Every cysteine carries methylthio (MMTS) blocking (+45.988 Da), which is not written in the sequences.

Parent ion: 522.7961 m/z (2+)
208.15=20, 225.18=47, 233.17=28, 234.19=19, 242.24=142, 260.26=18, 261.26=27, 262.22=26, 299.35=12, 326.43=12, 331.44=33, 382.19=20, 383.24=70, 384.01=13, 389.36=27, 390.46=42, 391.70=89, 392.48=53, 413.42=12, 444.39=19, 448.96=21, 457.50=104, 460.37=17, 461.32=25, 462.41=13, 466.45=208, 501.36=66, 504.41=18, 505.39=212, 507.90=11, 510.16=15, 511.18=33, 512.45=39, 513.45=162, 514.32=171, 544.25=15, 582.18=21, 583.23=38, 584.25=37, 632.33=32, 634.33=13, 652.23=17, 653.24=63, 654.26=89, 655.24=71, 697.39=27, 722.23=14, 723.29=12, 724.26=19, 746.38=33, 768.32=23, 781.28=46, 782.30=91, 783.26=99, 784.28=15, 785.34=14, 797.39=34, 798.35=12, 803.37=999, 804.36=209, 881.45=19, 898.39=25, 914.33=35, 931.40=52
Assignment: IQGNMGLALK 0.99
Chemical formula: C45H81N13O13S | Mass error: -2.0 ppm | Cleavages seen: 6 of 9 | Protein match: Sterol carrier protein 2 (BEMITA_LOCUS4304, A0A9P0F0X0) | Precursor neutral mass: 1043.578 Da | Order not shown by the fragments: G6-L9
Fragment assignments: 501.36 = y5, 632.33 = y6 +M, 746.38 = y7 +N, 803.37 = y8 +G, 931.40 = y9 +Q, 466.45 = y9^2, 898.39 = b9, 225.18 = b2-17, 583.23 = b6-18, 697.39 = b7-17, 768.32 = b8-17, 242.24 = b2 or y2-18, 804.36 = y8 M+1

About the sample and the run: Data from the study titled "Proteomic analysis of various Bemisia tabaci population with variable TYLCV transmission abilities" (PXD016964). In terms of species, the sample is from Bemisia tabaci. enzyme=trypsin. The spectra were recorded on LTQ Orbitrap Velos. Fragment masses are of low resolution, good to about 0.5 m/z.